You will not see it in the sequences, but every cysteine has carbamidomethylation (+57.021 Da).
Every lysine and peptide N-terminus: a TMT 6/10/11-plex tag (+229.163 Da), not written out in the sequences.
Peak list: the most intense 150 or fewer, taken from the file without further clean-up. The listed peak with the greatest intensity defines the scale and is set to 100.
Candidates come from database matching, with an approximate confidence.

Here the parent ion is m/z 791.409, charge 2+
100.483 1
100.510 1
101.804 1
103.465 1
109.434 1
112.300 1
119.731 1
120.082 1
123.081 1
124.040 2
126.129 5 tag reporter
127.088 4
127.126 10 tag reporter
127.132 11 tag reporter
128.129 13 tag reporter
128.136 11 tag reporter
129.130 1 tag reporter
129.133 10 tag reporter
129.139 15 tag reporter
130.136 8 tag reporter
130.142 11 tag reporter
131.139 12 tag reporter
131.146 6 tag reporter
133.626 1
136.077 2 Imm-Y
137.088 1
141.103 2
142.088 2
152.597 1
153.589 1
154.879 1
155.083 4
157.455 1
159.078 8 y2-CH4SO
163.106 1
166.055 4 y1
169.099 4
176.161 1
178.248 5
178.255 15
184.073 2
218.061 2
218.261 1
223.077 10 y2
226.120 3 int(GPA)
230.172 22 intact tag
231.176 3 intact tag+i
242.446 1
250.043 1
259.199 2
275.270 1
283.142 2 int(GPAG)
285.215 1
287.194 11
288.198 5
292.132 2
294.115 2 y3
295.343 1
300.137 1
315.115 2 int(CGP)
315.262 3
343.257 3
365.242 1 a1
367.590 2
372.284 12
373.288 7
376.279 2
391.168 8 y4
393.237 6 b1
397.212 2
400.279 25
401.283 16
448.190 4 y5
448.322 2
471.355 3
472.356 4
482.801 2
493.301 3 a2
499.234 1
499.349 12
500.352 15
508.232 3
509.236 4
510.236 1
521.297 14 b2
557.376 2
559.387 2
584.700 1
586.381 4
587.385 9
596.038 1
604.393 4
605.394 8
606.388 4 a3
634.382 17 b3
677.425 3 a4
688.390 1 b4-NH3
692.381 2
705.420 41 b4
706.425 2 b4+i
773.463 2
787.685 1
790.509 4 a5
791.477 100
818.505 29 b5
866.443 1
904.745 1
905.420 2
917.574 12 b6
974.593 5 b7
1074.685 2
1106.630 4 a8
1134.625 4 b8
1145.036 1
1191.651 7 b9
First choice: YQLAIVGCGPAGM(+15.99) (high)
Calculated mass: 1580.7894 Da | Share of listed intensity explained: 49% | Specificity: one end was not made by the enzyme | Stretches of unproven order: none

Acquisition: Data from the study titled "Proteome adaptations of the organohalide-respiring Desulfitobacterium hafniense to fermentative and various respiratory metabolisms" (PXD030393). This sample is of Desulfitobacterium hafniense DCB-2 origin. Experimental condition: strain: DCB-2; material: cells; extract: OFF-Gel peptide fraction; fraction: 06. Enzyme used for proteolysis: trypsin. MS instrument: Orbitrap Fusion Lumos | fragmentation: HCD.